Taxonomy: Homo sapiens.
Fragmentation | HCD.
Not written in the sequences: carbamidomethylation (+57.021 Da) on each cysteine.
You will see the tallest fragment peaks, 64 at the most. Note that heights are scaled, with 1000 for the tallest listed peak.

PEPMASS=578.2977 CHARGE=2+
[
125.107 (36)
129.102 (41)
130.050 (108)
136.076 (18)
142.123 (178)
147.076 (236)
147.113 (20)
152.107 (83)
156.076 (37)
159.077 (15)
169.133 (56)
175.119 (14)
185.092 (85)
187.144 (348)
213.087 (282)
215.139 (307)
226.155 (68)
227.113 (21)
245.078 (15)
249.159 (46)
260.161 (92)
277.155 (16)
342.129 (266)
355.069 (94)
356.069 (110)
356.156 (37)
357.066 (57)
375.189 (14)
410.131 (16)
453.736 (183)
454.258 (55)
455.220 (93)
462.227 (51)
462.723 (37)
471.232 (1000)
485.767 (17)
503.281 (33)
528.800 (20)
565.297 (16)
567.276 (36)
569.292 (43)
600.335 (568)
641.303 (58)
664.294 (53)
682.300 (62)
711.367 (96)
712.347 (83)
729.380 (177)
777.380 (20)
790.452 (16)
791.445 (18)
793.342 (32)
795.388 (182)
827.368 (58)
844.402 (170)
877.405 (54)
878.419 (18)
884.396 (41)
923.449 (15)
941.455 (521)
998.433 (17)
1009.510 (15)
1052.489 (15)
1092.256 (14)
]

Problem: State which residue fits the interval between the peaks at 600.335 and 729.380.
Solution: gap=129.045; residue=glutamate (E); residue mass=129.043

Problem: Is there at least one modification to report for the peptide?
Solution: Modifications to report: none.

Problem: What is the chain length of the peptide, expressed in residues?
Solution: Length: 10 residues.

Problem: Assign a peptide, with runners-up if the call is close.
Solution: LTPDEPKDLQ
How sure: 0.99

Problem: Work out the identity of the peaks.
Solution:
130.050	y(1)-NH3
147.076	y(1)
185.092	internal PD-CO
187.144	a(2)
213.087	internal PD
215.139	b(2)
226.155	internal PK
245.078	internal DE
260.161	y(2)
342.129	internal PDE
375.189	y(3)
462.227	y(8)-H2O²⁺
462.723	y(8)-NH3²⁺
471.232	y(8)²⁺
503.281	y(4)
567.276	internal PDEPK
569.292	precursor-H2O²⁺
600.335	y(5)
682.300	internal PDEPKD
711.367	y(6)-H2O
712.347	y(6)-NH3
729.380	y(6)
827.368	y(7)-NH3
844.402	y(7)
878.419	b(8)-H2O
923.449	y(8)-H2O
941.455	y(8)
1009.510	b(9)

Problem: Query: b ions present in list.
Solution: b2 and b9.

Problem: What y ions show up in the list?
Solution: y1, y2, y3, y4, y5, y6, y7 and y8.

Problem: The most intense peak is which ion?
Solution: At m/z 471.232 the ion is y(8)²⁺, which denotes the last 8 residues (PDEPKDLQ), charge 2+.

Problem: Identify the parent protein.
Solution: Transmembrane protein 213 (TMEM213, A2RRL7), residues 97 to 106.